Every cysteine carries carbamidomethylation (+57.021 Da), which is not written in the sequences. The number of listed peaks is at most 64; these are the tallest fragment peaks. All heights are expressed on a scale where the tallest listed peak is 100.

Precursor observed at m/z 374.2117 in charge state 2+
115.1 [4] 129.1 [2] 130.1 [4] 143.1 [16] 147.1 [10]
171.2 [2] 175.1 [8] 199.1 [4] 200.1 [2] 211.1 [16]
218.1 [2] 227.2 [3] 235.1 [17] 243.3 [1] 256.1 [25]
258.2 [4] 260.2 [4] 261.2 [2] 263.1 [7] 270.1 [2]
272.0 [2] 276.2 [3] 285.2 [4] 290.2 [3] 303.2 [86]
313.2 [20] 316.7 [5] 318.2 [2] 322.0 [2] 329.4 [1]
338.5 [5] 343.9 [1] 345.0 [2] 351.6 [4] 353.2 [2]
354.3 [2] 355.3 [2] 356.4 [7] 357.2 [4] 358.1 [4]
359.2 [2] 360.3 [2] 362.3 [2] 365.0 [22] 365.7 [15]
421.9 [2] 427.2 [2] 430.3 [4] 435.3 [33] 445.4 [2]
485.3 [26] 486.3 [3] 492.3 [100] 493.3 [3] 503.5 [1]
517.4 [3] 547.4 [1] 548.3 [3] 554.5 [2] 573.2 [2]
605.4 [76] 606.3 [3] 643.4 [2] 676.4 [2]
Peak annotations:
mz,ion
175.1,y1
435.3,y3
492.3,y4
605.4,y5
303.2,y5^2
143.1,b2
256.1,b3
313.2,b4
573.2,b6
115.1,a2
285.2,a4
365.0,parent-18^2
493.3,y4+i
606.3,y5+i
Top hit: AALGPYR (99%)
Modified residues: none; Elemental formula: C34H54N10O9; Calculated mass: 746.4075 Da; Mass error: +1.8 ppm; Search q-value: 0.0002

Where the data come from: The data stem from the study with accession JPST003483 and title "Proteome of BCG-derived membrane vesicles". Organism of origin: Mycobacterium tuberculosis variant bovis BCG. The sample: strain: BCG; material: membrane vesicles; extract: SDS-PAGE in-gel tryptic digest. The protein sample was treated with trypsin for digestion. Spectra from LTQ Orbitrap Velos Pro. The fragment scans are low resolution (about ±0.5 m/z).